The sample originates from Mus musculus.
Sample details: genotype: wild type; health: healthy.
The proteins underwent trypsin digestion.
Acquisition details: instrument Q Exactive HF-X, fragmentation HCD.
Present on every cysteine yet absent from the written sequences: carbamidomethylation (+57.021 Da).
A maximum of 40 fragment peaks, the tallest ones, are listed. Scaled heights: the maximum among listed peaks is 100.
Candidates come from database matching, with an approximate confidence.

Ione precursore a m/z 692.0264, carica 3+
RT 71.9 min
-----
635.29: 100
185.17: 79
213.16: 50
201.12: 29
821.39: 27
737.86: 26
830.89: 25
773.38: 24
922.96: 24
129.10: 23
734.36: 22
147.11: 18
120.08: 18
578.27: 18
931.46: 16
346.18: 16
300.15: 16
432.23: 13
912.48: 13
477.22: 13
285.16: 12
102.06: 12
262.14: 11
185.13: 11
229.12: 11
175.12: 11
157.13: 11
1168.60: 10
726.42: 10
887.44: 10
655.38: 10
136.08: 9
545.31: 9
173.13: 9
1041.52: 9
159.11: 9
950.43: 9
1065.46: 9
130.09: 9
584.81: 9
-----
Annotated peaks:
175.12	y1
346.18	y3
477.22	y4
578.27	y5
635.29	y6
734.36	y7
821.39	y8
950.43	y9
1065.46	y10
931.46	y19 2+
213.16	b2
185.17	a2
157.13	internal LA-CO
185.13	internal LA
102.06	imm E
Proposed peptides:
1) IVAN[Deamidated]GKGILAADESVGTMGNR [highly likely, 85%]
Calculated mass: 2073.0525 Da | Share of listed intensity explained: 52% | Bond coverage: 10 of 20 | Protein: Fructose-bisphosphate aldolase B (Aldob, Q91Y97) | Protein positions: 23-43